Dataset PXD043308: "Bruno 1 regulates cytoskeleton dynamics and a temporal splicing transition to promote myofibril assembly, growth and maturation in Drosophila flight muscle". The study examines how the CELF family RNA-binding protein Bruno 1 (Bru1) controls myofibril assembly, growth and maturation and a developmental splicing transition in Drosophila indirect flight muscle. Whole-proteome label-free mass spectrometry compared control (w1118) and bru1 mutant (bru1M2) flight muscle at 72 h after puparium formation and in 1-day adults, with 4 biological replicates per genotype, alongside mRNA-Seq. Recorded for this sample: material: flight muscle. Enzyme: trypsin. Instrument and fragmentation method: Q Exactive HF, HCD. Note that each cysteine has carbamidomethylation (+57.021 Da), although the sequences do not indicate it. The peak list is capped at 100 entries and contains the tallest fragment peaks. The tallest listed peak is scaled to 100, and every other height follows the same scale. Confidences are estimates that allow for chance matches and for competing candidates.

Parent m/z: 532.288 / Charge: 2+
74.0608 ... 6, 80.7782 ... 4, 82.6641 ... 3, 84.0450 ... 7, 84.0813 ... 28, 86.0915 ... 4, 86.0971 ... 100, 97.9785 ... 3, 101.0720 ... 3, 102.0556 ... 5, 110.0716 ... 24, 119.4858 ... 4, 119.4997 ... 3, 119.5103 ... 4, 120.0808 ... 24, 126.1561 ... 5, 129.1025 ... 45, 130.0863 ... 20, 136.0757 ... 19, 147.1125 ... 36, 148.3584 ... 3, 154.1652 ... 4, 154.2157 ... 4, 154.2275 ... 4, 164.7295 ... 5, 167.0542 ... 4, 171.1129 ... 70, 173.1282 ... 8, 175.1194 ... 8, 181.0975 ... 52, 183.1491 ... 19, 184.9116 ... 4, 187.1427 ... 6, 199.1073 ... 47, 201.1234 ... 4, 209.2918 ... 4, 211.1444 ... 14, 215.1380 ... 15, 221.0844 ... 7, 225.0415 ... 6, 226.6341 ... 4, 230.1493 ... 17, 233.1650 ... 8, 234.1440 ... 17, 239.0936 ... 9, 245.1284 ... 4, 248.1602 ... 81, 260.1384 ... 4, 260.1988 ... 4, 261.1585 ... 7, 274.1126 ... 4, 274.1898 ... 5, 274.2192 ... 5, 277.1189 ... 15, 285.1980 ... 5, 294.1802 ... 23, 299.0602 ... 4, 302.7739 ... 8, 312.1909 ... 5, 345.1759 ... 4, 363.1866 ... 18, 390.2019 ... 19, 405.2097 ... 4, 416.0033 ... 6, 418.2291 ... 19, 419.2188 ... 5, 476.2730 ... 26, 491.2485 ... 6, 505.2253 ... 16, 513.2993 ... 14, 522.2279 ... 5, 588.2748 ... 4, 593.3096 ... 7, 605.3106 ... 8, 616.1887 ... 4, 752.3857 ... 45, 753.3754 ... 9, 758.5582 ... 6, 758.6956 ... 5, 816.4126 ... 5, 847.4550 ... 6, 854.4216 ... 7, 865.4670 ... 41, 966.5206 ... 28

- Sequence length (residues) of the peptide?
  The peptide is 9 residues long.

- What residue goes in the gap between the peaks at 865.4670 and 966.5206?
  The gap comes to 101.0536. The residue that fits is threonine (T), residue mass 101.0477.

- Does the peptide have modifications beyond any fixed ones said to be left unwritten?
  No, nothing to report.

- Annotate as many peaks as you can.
  y1 +K (147.11); y2 +T (248.16); y3 +D (363.19); y4 +L (476.27); y5 +E (605.31); y6 +F (752.39); y7 +L (865.47); y8 +T (966.52); b2 +PT (199.11); b3 +L (312.19); b7 (816.41); y1-H2O (129.10); y1-NH3 (130.09); y2-H2O (230.15); y3-H2O (345.18); y7-H2O (847.46); b2-H2O (181.10); b3-H2O (294.18); a2 (171.11); int TL-CO (187.14); int TL (215.14); int LF-CO (233.17); int LF (261.16); int FE (277.12); int LFE (390.20); int TLFE (491.25); int FELD (505.23); imm(T) (74.06); imm(E-H2O) (84.05); imm(K-NH3) (84.08); imm(L/I) (86.10); imm(E) (102.06); imm(F) (120.08)

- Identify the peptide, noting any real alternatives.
  PTLFELDTK
Estimated probability: 0.99

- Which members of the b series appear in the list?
  b2, b3 and b7.